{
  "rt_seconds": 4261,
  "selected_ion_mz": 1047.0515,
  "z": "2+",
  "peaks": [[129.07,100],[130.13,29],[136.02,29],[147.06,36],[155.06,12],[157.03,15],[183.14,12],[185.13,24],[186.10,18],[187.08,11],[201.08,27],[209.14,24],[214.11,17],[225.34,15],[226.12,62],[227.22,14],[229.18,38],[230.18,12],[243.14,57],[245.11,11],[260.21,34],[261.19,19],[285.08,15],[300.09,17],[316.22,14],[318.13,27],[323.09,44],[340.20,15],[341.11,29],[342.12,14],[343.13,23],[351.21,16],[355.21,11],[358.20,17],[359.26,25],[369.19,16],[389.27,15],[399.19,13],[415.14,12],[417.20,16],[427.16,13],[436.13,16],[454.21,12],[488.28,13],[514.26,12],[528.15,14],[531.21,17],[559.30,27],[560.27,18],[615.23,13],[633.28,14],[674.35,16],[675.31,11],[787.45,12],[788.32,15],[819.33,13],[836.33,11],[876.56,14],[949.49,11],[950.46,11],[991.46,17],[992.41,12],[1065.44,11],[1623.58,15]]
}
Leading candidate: IDNKPGYVNTGFIDAEVLK
Confidence: 0.99
PTMs: none
Calculated monoisotopic mass: 2092.0841 Da
Precursor error: +2.1 ppm
Explained intensity: 38%
Bond coverage: 11 of 18
Observed mass: 2092.088 Da
Order taken from the database: I1-D2, K4-Y7, V8-T10, G11-F12
Matched peaks:
129.07  y1-H2O
136.02  immonium Y
147.06  y1
201.08  a2
229.18  b2
243.14  y2-NH3
260.21  y2
343.13  b3
359.26  y3
454.21  b4-NH3
488.28  y4
559.30  y5
674.35  y6
787.45  y7
788.32  b7
991.46  y9
992.41  y9 isotope

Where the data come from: The biological source of the sample is Salmonella phage SPN3US. Proteins were proteolysed with trypsin. Instrument: Orbitrap Fusion Lumos. Fragments were measured at unit resolution, so match them within 0.5 m/z.